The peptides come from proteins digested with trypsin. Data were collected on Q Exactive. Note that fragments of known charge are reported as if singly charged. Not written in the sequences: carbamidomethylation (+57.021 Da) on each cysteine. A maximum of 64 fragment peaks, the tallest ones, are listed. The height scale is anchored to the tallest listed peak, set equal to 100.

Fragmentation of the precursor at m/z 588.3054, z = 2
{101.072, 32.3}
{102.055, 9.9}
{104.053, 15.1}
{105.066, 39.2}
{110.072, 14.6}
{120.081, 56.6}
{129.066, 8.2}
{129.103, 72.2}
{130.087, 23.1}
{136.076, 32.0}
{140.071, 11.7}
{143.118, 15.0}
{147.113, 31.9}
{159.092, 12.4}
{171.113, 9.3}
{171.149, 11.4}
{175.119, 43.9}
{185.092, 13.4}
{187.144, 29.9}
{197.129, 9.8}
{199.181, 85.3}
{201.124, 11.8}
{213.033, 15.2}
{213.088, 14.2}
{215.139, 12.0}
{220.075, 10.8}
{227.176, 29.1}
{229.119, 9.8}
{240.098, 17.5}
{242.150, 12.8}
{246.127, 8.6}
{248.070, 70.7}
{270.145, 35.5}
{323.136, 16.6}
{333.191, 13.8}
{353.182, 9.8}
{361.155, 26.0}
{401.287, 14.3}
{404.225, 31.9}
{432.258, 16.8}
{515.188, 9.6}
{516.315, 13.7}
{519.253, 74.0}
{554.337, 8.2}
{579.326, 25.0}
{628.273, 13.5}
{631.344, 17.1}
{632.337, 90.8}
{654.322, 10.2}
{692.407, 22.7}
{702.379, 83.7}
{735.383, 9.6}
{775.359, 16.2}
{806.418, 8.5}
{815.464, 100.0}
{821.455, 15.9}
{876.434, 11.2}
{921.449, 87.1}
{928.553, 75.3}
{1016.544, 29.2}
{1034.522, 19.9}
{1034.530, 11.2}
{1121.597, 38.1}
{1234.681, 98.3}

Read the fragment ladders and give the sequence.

Precursor: m/z 588.3054; charge: 2+; neutral mass: 1174.596 Da.

y-ion series, C-terminus onward, starting at 19.018 (water plus a proton):
y1 175.119: +156.101 = R
y3 401.287: +226.168 = a mass that would fit L/I + L/I
y4 516.315: +115.028 = D
y5 631.344: +115.029 = D
y6 702.379: +71.035 = A
y7 815.464: +113.085 = L/I
y8 928.553: +113.089 = L/I
From the last y ion to the whole peptide (MH+): 247.05 = a gap, perhaps C(+57.02) + S

b series, N-terminal end first, starting from the mass of a proton (1.007):
b2 248.070: +247.063 = a gap, perhaps C(+57.02) + S
b3 361.155: +113.085 = L/I

So far the sequence reads {247.063}LLADD{226.168}R, with masses in place of the unread parts. L = Leu or Ile.

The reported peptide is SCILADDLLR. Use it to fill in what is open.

247.063 Da is SC[Carbamidomethyl], whose residues add up to 247.063.
226.168 Da is LL, whose residues add up to 226.168.
The whole peptide comes to 1174.602 Da, against 1174.596 measured.

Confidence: 99%
Peak identities: y1 at 175.119; y3 at 401.287; y4 at 516.315; y5 at 631.344; y6 at 702.379; y7 at 815.464; y8 at 928.553; b2 at 248.070; b3 at 361.155; a2 at 220.075